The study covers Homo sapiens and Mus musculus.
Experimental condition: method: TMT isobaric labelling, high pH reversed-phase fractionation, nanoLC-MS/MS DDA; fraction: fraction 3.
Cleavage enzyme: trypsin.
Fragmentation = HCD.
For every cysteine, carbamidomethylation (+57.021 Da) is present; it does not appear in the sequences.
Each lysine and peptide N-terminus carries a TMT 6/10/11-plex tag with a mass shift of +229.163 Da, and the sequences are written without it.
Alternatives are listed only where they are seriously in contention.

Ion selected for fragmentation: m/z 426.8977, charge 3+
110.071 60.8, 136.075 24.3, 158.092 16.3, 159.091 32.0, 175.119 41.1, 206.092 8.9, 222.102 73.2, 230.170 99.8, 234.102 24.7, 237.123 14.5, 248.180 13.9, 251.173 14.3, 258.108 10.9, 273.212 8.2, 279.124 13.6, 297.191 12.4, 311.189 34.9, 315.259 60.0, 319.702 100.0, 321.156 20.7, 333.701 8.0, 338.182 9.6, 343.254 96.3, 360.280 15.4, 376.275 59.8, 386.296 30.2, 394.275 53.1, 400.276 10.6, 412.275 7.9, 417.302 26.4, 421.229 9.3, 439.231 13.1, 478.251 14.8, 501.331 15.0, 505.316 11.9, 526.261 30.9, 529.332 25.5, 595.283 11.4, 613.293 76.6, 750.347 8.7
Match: IWHSSTYR (99%)
Explained intensity: 52%; Backbone bonds with an ion: 7 of 7; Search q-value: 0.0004; Neutral mass: 1277.671 Da; Order not shown by the fragments: none
Annotated peaks:
intact tag 230.170
b1+ 343.254
y5+ 613.293
imm(H) 110.071
a1+ 315.259
y1+ 175.119
imm(W) 159.091
y4+ 526.261
b2+ 529.332
imm(Y) 136.075
y2-NH3+ 321.156
y1-NH3+ 158.092
y3+ 439.231
y5-H2O+ 595.283
y2+ 338.182
y6+ 750.347
b3++ 333.701